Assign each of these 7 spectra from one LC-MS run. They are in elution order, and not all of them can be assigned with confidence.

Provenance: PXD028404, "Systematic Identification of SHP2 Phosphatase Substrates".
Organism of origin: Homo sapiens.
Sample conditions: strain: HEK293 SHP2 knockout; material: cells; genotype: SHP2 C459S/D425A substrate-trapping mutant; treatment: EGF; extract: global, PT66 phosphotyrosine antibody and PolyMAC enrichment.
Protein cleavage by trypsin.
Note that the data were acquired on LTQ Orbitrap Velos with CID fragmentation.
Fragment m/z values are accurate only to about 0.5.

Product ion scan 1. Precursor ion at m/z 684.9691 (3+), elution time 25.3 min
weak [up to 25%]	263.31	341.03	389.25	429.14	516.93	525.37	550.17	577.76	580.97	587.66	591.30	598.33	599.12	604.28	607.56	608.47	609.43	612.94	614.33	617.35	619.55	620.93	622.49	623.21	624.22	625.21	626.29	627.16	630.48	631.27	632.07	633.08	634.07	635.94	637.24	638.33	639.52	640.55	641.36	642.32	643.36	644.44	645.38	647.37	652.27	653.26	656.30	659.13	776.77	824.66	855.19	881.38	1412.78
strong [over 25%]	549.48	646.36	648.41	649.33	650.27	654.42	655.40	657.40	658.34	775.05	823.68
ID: no confident match

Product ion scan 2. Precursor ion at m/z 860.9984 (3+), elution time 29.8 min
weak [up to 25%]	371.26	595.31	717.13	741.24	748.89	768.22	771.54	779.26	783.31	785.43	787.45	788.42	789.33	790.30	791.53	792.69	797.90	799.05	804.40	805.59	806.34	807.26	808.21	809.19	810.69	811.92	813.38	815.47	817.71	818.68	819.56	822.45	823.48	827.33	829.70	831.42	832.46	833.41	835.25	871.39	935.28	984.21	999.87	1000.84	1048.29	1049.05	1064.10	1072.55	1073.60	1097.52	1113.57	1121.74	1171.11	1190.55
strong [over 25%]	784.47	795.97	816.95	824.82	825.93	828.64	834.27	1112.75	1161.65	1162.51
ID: unassigned

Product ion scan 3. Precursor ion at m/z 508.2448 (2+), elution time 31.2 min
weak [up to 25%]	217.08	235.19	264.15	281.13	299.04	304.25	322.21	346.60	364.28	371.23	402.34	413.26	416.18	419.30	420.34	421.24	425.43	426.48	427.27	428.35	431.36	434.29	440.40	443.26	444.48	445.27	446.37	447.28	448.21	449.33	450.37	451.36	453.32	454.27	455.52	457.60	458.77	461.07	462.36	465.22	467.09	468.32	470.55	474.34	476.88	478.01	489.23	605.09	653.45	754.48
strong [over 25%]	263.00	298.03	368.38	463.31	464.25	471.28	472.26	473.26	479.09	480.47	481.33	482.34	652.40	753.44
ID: no confident match

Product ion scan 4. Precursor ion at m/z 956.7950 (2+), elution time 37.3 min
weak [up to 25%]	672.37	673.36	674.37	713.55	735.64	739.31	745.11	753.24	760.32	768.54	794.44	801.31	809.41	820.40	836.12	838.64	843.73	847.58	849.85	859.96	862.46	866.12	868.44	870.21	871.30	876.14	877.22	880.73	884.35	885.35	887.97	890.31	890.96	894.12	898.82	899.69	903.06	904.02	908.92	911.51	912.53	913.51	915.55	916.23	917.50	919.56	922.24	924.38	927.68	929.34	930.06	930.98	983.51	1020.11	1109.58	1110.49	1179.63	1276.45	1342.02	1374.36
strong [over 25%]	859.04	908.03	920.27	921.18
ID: not identified

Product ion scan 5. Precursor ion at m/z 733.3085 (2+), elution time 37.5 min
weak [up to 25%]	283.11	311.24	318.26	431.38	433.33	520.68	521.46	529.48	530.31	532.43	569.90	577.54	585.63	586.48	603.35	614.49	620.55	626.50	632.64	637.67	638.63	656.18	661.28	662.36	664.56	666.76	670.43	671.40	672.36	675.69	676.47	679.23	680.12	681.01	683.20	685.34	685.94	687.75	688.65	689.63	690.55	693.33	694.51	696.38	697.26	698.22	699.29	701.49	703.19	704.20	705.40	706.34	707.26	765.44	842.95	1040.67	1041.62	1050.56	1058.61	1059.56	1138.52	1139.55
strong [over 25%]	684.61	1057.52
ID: unassigned

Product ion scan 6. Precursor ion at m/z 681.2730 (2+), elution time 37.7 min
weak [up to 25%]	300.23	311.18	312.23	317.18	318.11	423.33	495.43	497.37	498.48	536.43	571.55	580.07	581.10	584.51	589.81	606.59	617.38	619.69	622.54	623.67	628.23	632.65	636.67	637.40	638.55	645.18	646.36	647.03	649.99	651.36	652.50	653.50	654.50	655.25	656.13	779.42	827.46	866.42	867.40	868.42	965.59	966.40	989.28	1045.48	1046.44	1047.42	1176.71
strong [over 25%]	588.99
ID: none found

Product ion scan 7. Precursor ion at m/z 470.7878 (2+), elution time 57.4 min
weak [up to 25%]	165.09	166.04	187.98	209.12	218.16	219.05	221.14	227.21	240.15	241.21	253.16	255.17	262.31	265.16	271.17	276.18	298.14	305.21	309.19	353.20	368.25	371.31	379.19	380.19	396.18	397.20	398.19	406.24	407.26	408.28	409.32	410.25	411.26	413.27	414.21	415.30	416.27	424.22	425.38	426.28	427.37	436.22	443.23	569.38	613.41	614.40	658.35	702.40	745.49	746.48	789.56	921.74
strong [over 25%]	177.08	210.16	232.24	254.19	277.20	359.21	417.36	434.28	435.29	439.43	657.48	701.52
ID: no confident match